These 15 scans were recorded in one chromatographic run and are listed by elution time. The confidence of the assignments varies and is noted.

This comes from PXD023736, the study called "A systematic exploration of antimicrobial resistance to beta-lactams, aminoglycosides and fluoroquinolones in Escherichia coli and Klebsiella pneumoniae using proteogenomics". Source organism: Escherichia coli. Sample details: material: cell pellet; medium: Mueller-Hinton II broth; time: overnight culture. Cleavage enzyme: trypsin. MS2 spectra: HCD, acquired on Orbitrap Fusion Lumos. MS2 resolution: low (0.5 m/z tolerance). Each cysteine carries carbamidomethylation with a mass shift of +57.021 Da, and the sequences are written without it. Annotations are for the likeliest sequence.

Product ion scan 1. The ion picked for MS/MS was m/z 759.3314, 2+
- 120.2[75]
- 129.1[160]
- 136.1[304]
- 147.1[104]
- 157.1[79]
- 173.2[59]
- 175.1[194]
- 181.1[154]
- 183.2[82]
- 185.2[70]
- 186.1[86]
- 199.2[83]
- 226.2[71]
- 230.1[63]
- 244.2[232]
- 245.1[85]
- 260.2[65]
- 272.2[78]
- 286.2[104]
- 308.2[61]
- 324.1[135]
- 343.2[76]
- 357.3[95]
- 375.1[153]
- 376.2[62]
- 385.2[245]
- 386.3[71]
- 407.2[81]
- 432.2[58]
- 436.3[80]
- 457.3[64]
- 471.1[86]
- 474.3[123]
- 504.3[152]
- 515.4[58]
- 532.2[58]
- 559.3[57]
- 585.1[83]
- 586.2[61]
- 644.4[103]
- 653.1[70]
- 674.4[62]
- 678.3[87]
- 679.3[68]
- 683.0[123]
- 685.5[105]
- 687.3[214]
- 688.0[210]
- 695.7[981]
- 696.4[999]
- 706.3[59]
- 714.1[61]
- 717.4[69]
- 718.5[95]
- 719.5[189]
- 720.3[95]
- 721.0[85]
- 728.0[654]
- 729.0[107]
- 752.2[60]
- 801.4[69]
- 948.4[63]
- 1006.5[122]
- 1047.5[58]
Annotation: y1 = 147.1, y2 = 244.2, y3 = 343.2, y4 = 457.3, y6 = 717.4, y8 = 948.4, y9 = 1047.5, b2 = 324.1, b3 = 471.1, b6 = 801.4, y1-H2O = 129.1, y2-H2O = 226.2
Sequences that fit:
1. YCM[+15.9949]VACPYNVPK: very likely
Share of listed intensity explained: 13% | Backbone bonds with an ion: 8 of 11 | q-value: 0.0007 | Order not shown by the fragments: Y1-C2, A5-C6, P7-Y8

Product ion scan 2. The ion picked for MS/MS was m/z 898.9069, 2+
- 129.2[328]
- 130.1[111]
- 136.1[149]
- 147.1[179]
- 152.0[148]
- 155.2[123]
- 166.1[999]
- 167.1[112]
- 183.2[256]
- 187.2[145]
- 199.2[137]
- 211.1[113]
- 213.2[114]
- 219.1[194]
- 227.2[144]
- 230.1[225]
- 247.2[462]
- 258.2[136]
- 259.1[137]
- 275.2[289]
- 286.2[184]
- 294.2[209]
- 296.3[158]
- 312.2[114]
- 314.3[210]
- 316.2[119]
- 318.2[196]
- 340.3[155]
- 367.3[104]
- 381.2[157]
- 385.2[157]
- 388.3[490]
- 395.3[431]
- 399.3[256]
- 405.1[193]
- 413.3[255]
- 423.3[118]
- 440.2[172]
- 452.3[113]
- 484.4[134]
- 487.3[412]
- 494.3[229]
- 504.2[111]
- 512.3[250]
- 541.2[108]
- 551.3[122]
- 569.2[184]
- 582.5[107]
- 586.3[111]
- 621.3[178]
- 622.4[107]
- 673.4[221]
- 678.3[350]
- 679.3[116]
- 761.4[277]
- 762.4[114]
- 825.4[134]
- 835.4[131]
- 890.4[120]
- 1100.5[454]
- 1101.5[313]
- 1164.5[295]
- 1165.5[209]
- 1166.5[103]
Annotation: y1 = 147.1, y2 = 294.2, y3 = 423.3, y5 = 621.3, y6 = 678.3, y7 = 825.4, y10 = 1164.5, b2 = 247.2, b3 = 318.2, b5 = 504.2, y1-H2O = 129.2, a2 = 219.1, y6 M+1 = 679.3, y10 M+1 = 1165.5
Sequences that fit:
1. VM[+15.9949]AGEEPLEM[+15.9949]GPTEFK: near certain
Share of listed intensity explained: 23% | Backbone bonds with an ion: 10 of 15 | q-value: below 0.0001 | Order not shown by the fragments: V1-M2, G4-E5, P7-E9, P12-T13

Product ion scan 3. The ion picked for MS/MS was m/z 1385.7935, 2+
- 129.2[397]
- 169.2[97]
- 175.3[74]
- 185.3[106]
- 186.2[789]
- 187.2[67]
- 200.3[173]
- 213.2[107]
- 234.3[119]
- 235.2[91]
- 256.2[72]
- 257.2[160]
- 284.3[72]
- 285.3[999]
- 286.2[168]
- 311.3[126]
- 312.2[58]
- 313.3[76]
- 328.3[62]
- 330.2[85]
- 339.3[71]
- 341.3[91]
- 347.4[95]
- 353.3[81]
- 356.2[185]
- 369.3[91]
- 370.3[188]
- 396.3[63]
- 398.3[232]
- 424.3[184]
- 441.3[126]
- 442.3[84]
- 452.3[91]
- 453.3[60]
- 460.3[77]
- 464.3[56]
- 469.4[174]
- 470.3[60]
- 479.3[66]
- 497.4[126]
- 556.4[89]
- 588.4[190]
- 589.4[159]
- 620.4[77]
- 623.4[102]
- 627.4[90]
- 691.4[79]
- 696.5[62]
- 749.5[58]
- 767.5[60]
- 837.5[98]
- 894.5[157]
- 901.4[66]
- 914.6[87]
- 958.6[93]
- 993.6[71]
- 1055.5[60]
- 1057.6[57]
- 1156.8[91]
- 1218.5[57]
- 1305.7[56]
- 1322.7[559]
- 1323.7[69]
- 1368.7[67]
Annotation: y2 = 234.3, y3 = 347.4, y4 = 460.3, y5 = 623.4, b2 = 186.2, b3 = 285.3, b4 = 398.3, b5 = 469.4, y1-H2O = 129.2, y3-NH3 = 330.2, y15-H2O^2 = 894.5, b2-NH3 = 169.2, b5-NH3 = 452.3, a3 = 257.2, a4 = 370.3, a5 = 441.3, b5 M+1 = 470.3
Sequences that fit:
1. GQVLAKPGTIKPHTKFESEVYILSK: very likely
Share of listed intensity explained: 46% | Backbone bonds with an ion: 8 of 24 | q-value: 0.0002 | Order not shown by the fragments: G1-Q2, K6-V20, S24-K25

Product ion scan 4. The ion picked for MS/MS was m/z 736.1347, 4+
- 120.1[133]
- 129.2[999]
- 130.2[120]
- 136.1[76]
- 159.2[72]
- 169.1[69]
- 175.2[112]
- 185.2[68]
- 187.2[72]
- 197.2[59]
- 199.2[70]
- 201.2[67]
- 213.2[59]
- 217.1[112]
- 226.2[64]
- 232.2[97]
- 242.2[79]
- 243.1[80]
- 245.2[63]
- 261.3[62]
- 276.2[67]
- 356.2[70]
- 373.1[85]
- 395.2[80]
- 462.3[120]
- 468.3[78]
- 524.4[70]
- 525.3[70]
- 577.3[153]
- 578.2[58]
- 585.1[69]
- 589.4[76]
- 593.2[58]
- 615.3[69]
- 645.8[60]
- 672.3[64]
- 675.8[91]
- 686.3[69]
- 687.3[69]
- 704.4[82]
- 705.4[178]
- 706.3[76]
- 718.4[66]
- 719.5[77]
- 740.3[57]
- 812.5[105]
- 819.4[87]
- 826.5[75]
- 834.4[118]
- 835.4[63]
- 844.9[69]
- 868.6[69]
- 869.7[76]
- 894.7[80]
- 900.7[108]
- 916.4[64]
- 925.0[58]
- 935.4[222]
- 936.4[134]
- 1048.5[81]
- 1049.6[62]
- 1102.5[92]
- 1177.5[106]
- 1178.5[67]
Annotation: y1 = 175.2, y6 = 719.5, y11^2 = 645.8, y23^3 = 900.7, b2 = 242.2, b4^2 = 243.1, b12^2 = 705.4, b14^2 = 826.5, Imm-F = 120.1, Imm-Y = 136.1
Sequences that fit:
1. KLLEGELKDGYYLEPTILFGQNNMR: very likely
Share of listed intensity explained: 16% | Backbone bonds with an ion: 6 of 24 | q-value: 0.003 | Order not shown by the fragments: K1-L2, L3-E4, G5-Y12, L13-E14, P15-F19, G20-M24

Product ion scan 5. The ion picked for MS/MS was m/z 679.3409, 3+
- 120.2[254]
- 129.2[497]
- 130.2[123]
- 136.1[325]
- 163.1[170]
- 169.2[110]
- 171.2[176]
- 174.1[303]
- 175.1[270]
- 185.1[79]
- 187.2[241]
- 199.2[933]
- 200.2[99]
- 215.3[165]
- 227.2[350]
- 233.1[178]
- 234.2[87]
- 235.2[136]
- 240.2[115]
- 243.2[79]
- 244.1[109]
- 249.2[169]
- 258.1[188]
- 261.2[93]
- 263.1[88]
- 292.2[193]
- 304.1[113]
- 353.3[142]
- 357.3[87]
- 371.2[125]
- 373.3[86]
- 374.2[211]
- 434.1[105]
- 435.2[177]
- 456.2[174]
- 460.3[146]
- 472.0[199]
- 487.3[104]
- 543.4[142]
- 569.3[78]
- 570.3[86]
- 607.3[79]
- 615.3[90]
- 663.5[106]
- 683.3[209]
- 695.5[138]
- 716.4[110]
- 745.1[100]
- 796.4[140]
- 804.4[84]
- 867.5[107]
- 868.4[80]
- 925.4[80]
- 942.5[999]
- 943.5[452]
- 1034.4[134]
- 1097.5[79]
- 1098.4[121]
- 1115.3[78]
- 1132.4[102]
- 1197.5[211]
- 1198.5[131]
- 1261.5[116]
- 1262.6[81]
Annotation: y3 = 373.3, y3^2 = 187.2, y4 = 460.3, y5 = 607.3, y9 = 1098.4, y10 = 1261.5, y11^2 = 695.5, b2 = 171.2, b4 = 371.2, b4-H2O = 353.3, Imm-F = 120.2, Imm-Y = 136.1, y10 M+1 = 1262.6
Sequences that fit:
1. IGVTIYKYDDNFM[+15.9949]SVVR: near certain
Share of listed intensity explained: 18% | Backbone bonds with an ion: 8 of 16 | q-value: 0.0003 | Order not shown by the fragments: I1-G2, V3-T4, I5-Y6, D9-F12, V15-R17

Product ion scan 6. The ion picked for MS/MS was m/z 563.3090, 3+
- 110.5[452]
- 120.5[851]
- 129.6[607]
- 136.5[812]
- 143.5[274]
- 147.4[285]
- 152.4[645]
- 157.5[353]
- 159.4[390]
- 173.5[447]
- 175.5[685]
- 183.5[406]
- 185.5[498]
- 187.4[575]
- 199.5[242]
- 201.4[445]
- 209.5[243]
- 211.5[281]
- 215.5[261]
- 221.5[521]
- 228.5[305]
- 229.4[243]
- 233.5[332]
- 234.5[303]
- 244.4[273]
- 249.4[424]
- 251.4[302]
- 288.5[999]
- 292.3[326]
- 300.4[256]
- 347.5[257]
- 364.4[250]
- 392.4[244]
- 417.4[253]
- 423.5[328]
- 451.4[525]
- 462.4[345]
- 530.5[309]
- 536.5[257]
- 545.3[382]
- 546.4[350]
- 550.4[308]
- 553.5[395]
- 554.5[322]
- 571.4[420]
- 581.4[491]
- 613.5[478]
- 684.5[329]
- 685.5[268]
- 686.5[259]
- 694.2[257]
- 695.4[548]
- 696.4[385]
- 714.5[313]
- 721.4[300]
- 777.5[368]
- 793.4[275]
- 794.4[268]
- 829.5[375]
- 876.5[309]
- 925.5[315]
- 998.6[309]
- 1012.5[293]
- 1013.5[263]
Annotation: y1 = 175.5, y2 = 288.5, y5 = 613.5, y6^2 = 364.4, y13^2 = 695.4, b2 = 187.4, b3 = 300.4, b4^2 = 199.5, a2 = 159.4, Imm-H = 110.5
Sequences that fit:
1. DALPGHVAISNPLDLR: very likely
Share of listed intensity explained: 20% | Backbone bonds with an ion: 7 of 15 | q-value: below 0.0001 | Order not shown by the fragments: D1-A2, G5-S10, P12-D14

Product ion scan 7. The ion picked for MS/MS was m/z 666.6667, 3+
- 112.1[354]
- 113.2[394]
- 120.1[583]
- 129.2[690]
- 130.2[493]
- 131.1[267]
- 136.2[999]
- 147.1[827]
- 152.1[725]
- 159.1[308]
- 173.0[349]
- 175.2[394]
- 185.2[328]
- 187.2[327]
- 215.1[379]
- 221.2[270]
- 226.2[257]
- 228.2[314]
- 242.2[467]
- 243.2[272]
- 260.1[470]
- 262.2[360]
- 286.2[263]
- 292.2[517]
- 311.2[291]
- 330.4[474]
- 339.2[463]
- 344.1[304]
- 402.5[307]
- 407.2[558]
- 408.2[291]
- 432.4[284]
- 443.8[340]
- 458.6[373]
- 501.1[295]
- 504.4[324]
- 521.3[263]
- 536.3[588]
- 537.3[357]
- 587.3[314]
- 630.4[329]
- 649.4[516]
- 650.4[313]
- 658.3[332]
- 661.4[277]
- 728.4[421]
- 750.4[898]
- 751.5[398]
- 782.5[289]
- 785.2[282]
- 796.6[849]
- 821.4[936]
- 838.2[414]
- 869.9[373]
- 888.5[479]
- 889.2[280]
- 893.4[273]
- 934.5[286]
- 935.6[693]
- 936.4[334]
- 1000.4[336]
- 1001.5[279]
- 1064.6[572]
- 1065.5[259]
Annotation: y1 = 147.1, y3 = 407.2, y4 = 536.3, y5 = 649.4, y6 = 750.4, y7 = 821.4, y8 = 934.5, b2 = 159.1, y2-H2O = 242.2, y2 or b3 = 260.1, y14^2 or b15^2 = 796.6, y15^2 or b16^2 = 869.9, Imm-F = 120.1, y6 M+1 = 751.5
Sequences that fit:
1. ASTM[+15.9949]GDREAELATLEFLK: near certain
Share of listed intensity explained: 30% | Backbone bonds with an ion: 8 of 17 | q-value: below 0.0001 | Order not shown by the fragments: A1-S2, T3-E10, F16-L17

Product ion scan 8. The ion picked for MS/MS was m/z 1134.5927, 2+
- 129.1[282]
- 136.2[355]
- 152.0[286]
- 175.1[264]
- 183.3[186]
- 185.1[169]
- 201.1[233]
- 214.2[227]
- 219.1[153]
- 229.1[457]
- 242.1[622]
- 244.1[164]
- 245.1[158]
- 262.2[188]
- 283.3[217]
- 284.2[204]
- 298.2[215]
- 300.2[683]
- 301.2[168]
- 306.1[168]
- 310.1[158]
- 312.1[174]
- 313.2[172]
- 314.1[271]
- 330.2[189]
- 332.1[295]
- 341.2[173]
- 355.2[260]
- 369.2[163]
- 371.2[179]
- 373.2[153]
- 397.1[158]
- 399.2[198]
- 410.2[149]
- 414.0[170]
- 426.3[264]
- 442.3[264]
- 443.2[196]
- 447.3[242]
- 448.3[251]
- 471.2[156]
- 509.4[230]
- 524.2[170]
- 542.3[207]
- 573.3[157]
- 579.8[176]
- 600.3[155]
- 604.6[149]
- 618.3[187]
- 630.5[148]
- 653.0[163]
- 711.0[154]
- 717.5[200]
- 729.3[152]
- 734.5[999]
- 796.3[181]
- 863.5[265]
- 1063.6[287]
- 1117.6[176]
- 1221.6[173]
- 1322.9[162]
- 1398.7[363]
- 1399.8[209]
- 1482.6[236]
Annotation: y2 = 262.2, y4 = 448.3, y6 = 618.3, y13 = 1398.7, b2 = 242.1, b3 = 355.2, b4 = 426.3, b5 = 573.3, y1-H2O = 129.1, y2-H2O = 244.1, y6-H2O = 600.3, a2 = 214.2, y13 M+1 = 1399.8
Sequences that fit:
1. LQLAM[+15.9949]PSLPEAVQQQGISVDK: very likely
Share of listed intensity explained: 22% | Backbone bonds with an ion: 8 of 20 | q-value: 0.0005 | Order not shown by the fragments: L1-Q2, P6-L8, P9-Q15, G16-I17, S18-V19, D20-K21

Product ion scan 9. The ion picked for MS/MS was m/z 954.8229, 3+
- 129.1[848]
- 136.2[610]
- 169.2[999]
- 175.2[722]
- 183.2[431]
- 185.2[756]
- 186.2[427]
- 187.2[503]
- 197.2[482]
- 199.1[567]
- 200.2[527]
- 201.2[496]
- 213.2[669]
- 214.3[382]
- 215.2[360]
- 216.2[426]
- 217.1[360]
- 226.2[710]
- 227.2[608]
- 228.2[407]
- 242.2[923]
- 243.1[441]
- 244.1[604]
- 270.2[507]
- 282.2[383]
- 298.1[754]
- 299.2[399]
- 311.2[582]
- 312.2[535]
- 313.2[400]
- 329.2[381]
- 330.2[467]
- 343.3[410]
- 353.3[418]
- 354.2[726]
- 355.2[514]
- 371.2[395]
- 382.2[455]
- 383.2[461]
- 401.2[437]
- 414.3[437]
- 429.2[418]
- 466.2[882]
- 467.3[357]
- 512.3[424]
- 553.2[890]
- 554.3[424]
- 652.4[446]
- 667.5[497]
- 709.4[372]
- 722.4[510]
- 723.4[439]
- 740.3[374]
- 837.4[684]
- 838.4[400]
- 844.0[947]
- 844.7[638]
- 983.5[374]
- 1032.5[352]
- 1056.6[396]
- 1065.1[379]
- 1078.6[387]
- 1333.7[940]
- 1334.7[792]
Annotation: y1 = 175.2, y4 = 466.2, y5 = 553.2, y6 = 652.4, y8 = 837.4, y10 = 1078.6, b2 = 187.2, b4 = 429.2, y4 M+1 = 467.3, y5 M+1 = 554.3, y8 M+1 = 838.4
Sequences that fit:
1. VSELQIPVNAGSVDM[+15.9949]LDQLGQVSPGHR: very likely
Share of listed intensity explained: 18% | Backbone bonds with an ion: 8 of 26 | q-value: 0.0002 | Order not shown by the fragments: V1-S2, E3-L4, Q5-D17, Q18-L19, G20-Q21, P24-H26

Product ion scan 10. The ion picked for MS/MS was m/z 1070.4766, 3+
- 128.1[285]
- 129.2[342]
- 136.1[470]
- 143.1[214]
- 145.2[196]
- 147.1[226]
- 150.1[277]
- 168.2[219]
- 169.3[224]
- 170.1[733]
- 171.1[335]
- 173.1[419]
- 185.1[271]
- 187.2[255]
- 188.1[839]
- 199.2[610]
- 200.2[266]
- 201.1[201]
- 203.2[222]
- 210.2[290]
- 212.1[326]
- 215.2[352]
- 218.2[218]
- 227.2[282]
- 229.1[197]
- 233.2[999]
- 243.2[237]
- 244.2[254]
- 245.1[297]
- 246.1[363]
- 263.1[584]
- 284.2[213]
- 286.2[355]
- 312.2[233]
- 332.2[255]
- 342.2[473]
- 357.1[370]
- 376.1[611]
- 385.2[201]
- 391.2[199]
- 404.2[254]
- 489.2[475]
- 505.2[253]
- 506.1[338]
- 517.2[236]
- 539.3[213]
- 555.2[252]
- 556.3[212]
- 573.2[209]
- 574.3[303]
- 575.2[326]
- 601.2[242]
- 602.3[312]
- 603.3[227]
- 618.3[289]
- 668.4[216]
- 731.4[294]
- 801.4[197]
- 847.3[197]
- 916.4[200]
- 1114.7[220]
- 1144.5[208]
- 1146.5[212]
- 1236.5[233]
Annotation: y2 = 233.2, y6 = 603.3, b2 = 227.2, b3 = 342.2, b4 = 489.2, b5 = 602.3, b6 = 731.4, b10 = 1236.5, b19^2 = 1146.5, y3-H2O = 286.2, a2 = 199.2, Imm-Y = 136.1
Sequences that fit:
1. LIDM[+15.9949]LEDCDDVQEVYHNGEISDEVAATL: very likely
Share of listed intensity explained: 25% | Backbone bonds with an ion: 9 of 27 | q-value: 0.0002 | Order not shown by the fragments: D7-D10, V11-E19, I20-D22, E23-A26, T27-L28

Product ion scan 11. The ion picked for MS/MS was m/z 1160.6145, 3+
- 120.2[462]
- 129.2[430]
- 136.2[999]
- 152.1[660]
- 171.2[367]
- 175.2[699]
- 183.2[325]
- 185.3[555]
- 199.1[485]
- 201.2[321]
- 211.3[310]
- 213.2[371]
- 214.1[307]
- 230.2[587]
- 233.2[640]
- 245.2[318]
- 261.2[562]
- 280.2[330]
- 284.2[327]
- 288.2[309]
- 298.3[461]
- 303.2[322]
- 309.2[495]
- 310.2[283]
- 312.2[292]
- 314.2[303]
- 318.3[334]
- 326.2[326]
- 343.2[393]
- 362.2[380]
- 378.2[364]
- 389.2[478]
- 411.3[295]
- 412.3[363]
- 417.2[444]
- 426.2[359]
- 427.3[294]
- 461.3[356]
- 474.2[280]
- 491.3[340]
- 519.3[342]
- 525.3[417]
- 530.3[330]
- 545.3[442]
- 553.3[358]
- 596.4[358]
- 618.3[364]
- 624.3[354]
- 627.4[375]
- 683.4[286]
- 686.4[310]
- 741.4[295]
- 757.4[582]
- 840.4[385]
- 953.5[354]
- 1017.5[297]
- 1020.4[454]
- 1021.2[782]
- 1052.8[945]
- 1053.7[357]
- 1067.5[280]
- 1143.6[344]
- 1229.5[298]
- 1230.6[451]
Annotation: y1 = 175.2, y2 = 303.2, y4 = 545.3, y6 = 757.4, y8 = 1017.5, y18^2 = 1052.8, b2 = 261.2, b3 = 318.3, b12-H2O = 1229.5, a2 = 233.2, Imm-F = 120.2
Sequences that fit:
1. FIGM[+15.9949]TEPSIIAAEPPNPLVNELIIM[+15.9949]PDIEKR: very likely
Share of listed intensity explained: 21% | Backbone bonds with an ion: 8 of 30 | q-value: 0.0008 | Order not shown by the fragments: F1-I2, M4-E13, P14-I23, I24-M25, P26-D27, I28-E29

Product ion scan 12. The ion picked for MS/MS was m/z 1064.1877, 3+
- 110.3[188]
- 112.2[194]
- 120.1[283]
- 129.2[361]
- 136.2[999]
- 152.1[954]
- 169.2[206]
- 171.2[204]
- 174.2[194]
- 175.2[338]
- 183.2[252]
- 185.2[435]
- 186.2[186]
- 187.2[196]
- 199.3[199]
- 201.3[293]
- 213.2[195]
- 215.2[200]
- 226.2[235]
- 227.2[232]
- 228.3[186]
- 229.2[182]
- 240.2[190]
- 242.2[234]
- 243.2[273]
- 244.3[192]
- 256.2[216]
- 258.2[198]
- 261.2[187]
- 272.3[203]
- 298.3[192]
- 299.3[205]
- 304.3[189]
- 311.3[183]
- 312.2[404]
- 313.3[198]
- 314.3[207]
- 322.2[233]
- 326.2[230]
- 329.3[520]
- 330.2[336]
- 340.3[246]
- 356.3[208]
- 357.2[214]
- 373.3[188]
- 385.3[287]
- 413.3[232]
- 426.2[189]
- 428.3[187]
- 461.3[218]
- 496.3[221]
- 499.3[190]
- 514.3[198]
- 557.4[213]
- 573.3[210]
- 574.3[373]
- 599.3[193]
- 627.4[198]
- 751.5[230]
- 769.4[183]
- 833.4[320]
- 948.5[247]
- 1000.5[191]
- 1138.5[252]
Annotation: y1 = 175.2, y2 = 272.3, y3 = 329.3, y14^2 = 751.5, b2 = 185.2, b3 = 322.2, y3-H2O = 311.3, y3-NH3 = 312.2, y4-H2O = 426.2, b3-H2O = 304.3, a5 = 496.3, Imm-H = 110.3, Imm-F = 120.1, Imm-Y = 136.2
Sequences that fit:
1. ALHDSFGIEVGTM[+15.9949]TTIHAYTGTQSLVDGPR: toss-up
2. QMINSEQRLSEQFENLANRIFEHSNR: long shot

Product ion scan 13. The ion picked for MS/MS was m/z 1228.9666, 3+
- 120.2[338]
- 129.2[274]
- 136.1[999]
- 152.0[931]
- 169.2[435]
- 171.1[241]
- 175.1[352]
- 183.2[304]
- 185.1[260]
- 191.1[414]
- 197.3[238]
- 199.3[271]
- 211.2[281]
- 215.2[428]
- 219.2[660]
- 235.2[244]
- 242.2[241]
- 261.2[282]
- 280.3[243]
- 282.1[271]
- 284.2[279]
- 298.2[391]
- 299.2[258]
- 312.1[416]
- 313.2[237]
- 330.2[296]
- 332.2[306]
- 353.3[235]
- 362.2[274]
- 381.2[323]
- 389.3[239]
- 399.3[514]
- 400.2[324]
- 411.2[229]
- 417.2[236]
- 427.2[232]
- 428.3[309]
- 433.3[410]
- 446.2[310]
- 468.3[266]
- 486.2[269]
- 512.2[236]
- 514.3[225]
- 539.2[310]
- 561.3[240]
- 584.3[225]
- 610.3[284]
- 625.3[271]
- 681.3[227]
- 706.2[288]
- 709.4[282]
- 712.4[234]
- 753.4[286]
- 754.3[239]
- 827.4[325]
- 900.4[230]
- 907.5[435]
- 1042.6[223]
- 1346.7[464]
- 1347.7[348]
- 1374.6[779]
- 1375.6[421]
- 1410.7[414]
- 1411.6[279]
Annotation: y4 = 446.2, y5^2 = 280.3, y7 = 753.4, y8 = 900.4, y14 = 1410.7, y20^3 = 681.3, b2 = 219.2, b3 = 332.2, b4 = 433.3, y1-H2O = 129.2, y4-H2O = 428.3, b5-H2O = 512.2, b6-H2O = 625.3, b7-H2O = 712.4, a2 = 191.1, y9^2 or b9^2 = 486.2, y10 or b10 = 1042.6, Imm-F = 120.2, Imm-Y = 136.1, y14 M+1 = 1411.6
Sequences that fit:
1. AFITPLSLQAVSGYPVSDSLLDPAAEAAM[+15.9949]GHIELGK: very likely
Share of listed intensity explained: 33% | Backbone bonds with an ion: 9 of 35 | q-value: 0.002 | Order not shown by the fragments: A1-F2, P5-V16, S17-D22, P23-A28, G30-H31, E33-K36

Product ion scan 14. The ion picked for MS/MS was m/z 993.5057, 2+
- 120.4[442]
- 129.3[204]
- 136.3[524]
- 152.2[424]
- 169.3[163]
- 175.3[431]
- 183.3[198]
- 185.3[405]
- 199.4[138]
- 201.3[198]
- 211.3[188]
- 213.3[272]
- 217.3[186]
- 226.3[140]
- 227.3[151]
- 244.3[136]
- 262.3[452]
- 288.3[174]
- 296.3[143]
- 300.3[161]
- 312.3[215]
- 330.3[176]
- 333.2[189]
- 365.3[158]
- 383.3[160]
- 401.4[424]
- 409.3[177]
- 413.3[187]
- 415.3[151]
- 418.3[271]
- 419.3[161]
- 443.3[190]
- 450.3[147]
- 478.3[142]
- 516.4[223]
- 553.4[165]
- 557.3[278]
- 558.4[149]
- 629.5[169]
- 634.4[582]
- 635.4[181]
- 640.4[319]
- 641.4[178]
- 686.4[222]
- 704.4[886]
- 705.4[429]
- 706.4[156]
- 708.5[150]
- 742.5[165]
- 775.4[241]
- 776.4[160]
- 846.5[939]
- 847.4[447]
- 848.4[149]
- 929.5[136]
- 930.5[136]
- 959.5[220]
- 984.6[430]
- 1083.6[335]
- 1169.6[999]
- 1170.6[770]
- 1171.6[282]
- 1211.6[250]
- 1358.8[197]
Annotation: y1 = 175.3, y4 = 418.3, y6 = 634.4, y8 = 846.5, y9 = 959.5, y11 = 1169.6, b3 = 296.3, b4 = 443.3, b5 = 557.3, b6 = 704.4, b6-H2O = 686.4, a4 = 415.3, precursor-H2O^2 = 984.6, y6 M+1 = 635.4, b6 M+1 = 705.4, y8 M+1 = 847.4, y11 M+1 = 1170.6
Sequences that fit:
1. [-17.0265]-QLAFNM[+15.9949]LPLLPDSEGSVR: near certain
Share of listed intensity explained: 42% | Backbone bonds with an ion: 10 of 17 | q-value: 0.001 | Order not shown by the fragments: Q1-A3, P8-L9, P11-D12, S13-E14, G15-V17

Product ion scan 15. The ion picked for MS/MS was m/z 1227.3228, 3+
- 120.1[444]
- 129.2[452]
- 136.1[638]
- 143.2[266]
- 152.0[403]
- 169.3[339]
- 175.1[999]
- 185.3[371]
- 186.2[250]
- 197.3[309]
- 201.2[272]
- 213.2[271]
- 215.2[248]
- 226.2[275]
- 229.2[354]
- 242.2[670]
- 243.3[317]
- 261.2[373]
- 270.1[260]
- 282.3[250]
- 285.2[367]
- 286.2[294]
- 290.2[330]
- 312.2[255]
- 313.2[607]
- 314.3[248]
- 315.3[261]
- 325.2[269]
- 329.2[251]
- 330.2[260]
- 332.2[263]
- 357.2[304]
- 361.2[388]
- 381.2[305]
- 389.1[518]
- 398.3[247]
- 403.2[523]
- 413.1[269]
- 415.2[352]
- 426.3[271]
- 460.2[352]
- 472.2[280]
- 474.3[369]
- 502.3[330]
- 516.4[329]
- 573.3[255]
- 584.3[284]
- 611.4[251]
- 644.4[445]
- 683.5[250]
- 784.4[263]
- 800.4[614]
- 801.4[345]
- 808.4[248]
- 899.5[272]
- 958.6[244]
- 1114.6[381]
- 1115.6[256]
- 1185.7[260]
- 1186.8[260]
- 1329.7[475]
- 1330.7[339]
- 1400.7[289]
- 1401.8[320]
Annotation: y1 = 175.1, y2 = 290.2, y3 = 403.2, y4 = 516.4, y5 = 644.4, y7 = 800.4, y8 = 899.5, y10 = 1114.6, y11 = 1185.7, y13 = 1329.7, y14 = 1400.7, b2 = 143.2, b3 = 242.2, b4 = 313.2, b5 = 460.2, b6 = 573.3, b9-H2O = 784.4, Imm-F = 120.1, y7 M+1 = 801.4, y10 M+1 = 1115.6, y13 M+1 = 1330.7
Sequences that fit:
1. AAVAFLGTAIDAGHTNVLALQSSAAGSATNVGVQILDR: very likely
Share of listed intensity explained: 40% | Backbone bonds with an ion: 16 of 37 | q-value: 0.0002 | Order not shown by the fragments: G7-A24, G26-S27, T29-N30, G32-V33